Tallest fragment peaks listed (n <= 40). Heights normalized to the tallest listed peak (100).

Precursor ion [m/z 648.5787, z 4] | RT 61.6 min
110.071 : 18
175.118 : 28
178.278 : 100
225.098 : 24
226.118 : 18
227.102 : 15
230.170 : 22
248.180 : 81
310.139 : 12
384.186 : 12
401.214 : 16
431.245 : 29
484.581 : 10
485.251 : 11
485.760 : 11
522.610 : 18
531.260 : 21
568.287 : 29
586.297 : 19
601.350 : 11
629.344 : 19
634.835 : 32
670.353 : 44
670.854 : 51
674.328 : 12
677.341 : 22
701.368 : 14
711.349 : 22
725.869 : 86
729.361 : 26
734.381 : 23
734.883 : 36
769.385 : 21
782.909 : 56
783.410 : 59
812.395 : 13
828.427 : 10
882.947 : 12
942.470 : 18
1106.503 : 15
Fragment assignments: 175.118 is y(1) +R | 634.835 is y(8)^2 | 670.353 is y(9)^2 +A | 734.381 is y(10)^2 +Q | 782.909 is y(11)^2 +P | 225.098 is b(2) +HS | 485.251 is b(4) +IF | 586.297 is b(5) +T | 812.395 is b(7) +PE | 725.869 is y(10)-NH3^2 | 568.287 is b(5)-H2O | 601.350 is int EK[TMT6plex]N | 110.071 is H immonium | 230.170 is cleaved tag | 670.854 is y(9)^2 isotope | 734.883 is y(10)^2 isotope | 783.410 is y(11)^2 isotope
Candidate sequences:
#1 HSIFTPETNPQAGLEK[TMT6plex]NYC[Carbamidomethyl]R (probable)
Mods: a TMT 6/10/11-plex tag on K16 and carbamidomethylation on C19; Formula: C110[13C]4H176N31[15N]O35S; Theoretical neutral mass: 2590.2801 Da; Mass error: +2.2 ppm; Matched intensity: 51%; Bonds covered: 9 of 19; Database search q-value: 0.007

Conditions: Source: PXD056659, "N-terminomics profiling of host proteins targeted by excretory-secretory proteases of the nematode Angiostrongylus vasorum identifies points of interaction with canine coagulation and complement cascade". The study covers Canis lupus familiaris and Angiostrongylus vasorum. Conditions of this sample: material: plasma (citrate); health: healthy; tmt channels: Angiostrongylus vasorum ESP-treated and PBS control, 5 dogs each; extract: post-polymer N-terminal peptides (TAILS). Digest: trypsin. For these measurements the instrument was Orbitrap Fusion Lumos and fragmentation was done by HCD.